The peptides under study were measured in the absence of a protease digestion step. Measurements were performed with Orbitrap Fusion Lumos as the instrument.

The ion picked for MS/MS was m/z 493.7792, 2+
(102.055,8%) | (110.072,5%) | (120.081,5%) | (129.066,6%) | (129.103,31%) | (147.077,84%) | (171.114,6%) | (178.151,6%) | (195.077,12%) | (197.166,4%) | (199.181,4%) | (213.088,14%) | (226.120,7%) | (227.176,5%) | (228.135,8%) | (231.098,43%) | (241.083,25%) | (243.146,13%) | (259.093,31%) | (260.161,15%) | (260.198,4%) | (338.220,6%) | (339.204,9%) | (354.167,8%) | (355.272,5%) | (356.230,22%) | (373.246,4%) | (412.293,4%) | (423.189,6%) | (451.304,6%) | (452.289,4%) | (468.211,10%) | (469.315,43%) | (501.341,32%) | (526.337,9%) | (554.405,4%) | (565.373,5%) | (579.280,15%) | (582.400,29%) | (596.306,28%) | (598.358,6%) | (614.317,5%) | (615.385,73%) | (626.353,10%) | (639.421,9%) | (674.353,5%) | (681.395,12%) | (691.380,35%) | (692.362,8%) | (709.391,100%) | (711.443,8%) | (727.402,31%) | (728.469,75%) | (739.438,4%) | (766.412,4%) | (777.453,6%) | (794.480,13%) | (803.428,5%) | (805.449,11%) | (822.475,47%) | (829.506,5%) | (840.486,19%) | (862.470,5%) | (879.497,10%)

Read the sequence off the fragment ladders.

Neutral precursor mass: 985.544 Da, from m/z 493.7792 at charge 2+.

y series, read from the C-terminus, beginning at water plus a proton (19.018):
y1 147.077: +128.059 = Q
y2 260.161: +113.084 = L/I
y3 373.246: +113.085 = L/I
y4 501.341: +128.095 = K
y5 615.385: +114.044 = N
y6 728.469: +113.084 = L/I
Delta (MH+ - last y): 258.08 = possibly E + E

b series, reading in from the N-terminus, initial value a proton (1.007):
b2 259.093: +258.086 = possibly E + E
b(n) 614.317: +355.224 = a stretch of undetermined residues
b(n) 727.402: +113.085 = L/I
b(n) 840.486: +113.084 = L/I
Gap from the last b ion to MH+ - H2O: 128.05 = Q

Together the steps give (258.086 Da)LNKLLQ, with each open stretch written as its mass. Read L as L or I.

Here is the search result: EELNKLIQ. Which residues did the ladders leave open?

258.086 = EE (calculated 258.085)
The whole peptide comes to 985.544 Da, against 985.544 measured.

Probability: 0.99
Matched peaks: y1 147.077, y2 260.161, y3 373.246, y4 501.341, y5 615.385, y6 728.469, b2 259.093, b5 614.317, b6 727.402, b7 840.486, y1-H2O 129.066, y5-NH3 598.358, y6-NH3 711.443, b2-H2O 241.083, b3-H2O 354.167, b4-H2O 468.211, b5-H2O 596.306, b6-H2O 709.391, b7-H2O 822.475, a1 102.055, a2 231.098, internal LI-CO 199.181, internal LI 227.176, internal LN 228.135, internal NK 243.146, internal KLI 355.272, internal LNK 356.230, internal LNKL 469.315